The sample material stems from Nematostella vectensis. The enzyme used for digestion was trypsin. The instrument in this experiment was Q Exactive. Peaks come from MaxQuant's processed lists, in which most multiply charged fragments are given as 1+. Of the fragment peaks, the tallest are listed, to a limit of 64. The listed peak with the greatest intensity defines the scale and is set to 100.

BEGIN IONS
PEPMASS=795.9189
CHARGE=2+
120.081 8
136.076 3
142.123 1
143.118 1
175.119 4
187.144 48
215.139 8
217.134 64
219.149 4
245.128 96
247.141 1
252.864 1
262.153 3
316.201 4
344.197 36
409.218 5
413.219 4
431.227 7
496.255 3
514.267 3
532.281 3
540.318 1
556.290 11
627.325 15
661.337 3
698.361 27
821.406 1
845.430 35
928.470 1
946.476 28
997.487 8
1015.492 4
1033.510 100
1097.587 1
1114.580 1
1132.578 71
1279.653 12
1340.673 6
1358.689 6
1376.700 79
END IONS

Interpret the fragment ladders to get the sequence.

Charge 2+ and m/z 795.9189 put the neutral mass of the precursor at 1589.823 Da.

y ions, from the C-terminus, starting at water plus a proton (19.018):
y1 175.119: +156.101 = R
y2 262.153: +87.034 = S
y3 409.218: +147.065 = F
y4 556.290: +147.072 = F
y5 627.325: +71.035 = A
y6 698.361: +71.036 = A
y7 845.430: +147.069 = F
y8 946.476: +101.046 = T
y9 1033.510: +87.034 = S
y10 1132.578: +99.068 = V
y11 1279.653: +147.075 = F
y12 1376.700: +97.047 = P
What remains between the final y ion and the whole peptide (MH+)? 214.13 = a gap, perhaps L/I + T

These steps get as far as [gap 214.13]PFVSTFAAFFSR, leaving the gaps open.

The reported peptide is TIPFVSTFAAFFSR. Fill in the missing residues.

TI weighs 214.132, for the gap of 214.13.
Whole peptide: calculated 1589.824 Da, measured 1589.823.

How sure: high, 99%
Peak assignments: 175.119 -> y1 +R, 262.153 -> y2 +S, 409.218 -> y3 +F, 556.290 -> y4 +F, 627.325 -> y5 +A, 698.361 -> y6 +A, 845.430 -> y7 +F, 946.476 -> y8 +T, 1033.510 -> y9 +S, 1132.578 -> y10 +V, 1279.653 -> y11 +F, 1376.700 -> y12 +P, 215.139 -> b2 +TI, 928.470 -> y8-18, 1015.492 -> y9-18, 1358.689 -> y12-18, 540.318 -> b5-18, 187.144 -> a2, 217.134 -> int PF-28, 245.128 -> int PF, 344.197 -> int PFV, 431.227 -> int PFVS, 120.081 -> imm F